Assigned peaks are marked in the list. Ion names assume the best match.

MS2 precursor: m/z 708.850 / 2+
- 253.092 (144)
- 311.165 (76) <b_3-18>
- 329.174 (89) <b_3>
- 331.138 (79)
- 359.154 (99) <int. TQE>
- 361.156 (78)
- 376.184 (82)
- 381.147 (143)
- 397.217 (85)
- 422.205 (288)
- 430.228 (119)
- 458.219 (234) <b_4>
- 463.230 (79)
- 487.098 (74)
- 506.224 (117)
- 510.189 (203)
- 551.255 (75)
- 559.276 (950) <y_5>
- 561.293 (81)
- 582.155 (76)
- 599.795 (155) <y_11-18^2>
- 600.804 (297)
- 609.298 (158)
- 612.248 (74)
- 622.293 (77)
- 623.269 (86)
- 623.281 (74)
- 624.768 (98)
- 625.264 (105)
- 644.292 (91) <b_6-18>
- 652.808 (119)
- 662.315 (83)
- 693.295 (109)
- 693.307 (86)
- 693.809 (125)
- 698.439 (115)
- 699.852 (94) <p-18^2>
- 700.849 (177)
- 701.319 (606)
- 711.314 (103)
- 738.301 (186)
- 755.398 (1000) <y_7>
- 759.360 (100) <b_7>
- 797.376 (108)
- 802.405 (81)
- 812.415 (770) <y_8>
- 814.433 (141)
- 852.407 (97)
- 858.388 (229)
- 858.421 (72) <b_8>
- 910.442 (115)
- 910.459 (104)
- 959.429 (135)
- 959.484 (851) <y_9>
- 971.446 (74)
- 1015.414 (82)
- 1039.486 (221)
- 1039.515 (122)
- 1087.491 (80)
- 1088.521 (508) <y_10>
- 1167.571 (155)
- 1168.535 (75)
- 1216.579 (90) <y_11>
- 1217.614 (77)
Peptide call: VTQEFGPVPDTAR - very high
Chemical formula: C62H97N17O21
Intensity explained: 45%
Cleavages seen: 7 of 12
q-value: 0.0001

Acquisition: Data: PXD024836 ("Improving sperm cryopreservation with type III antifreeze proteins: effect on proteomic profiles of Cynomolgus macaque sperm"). Conditions of this sample: organism: Macaca fascicularis; material: sperm. Proteins were proteolysed with trypsin. Instrument: timsTOF Pro.